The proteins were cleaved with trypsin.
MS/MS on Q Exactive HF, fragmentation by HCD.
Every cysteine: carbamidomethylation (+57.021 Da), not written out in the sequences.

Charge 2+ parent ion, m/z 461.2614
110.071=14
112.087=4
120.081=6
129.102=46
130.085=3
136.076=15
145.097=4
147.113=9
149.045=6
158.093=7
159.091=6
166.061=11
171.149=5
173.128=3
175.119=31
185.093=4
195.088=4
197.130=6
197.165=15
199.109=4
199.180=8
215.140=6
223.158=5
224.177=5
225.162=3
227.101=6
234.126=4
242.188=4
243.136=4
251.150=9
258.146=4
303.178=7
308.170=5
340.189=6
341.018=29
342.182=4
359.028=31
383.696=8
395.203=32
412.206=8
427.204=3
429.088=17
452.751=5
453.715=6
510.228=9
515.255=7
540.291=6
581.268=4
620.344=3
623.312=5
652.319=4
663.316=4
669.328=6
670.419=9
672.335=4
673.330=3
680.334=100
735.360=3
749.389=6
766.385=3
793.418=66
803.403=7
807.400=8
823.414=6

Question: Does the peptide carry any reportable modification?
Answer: No modifications to list.

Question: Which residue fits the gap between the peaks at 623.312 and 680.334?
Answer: Between the peaks lies a gap of 57.022, matching glycine (G), for which the residue mass is 57.021.

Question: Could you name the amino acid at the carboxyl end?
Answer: R = arginine.

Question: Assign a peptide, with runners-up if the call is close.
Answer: KLGLDGYR [confident, 99%]

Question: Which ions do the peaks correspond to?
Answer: 112.087 is R-NH3 immonium; 136.076 is Y immonium; 158.093 is y1-NH3; 175.119 is y1; 224.177 is b2-H2O; 225.162 is b2-NH3; 242.188 is b2; 395.203 is y3; 452.751 is p-NH3++; 510.228 is y4; 623.312 is y5; 680.334 is y6; 793.418 is y7

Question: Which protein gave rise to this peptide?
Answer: Lysozyme C, milk isozyme (Q6B411), residues 32 to 39; the same sequence is also encoded elsewhere (other genes: 1).

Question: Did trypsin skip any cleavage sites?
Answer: Yes, 1: after K1.

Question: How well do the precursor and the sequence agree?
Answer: m/z (calc) = 461.2613; error = +0.3 ppm.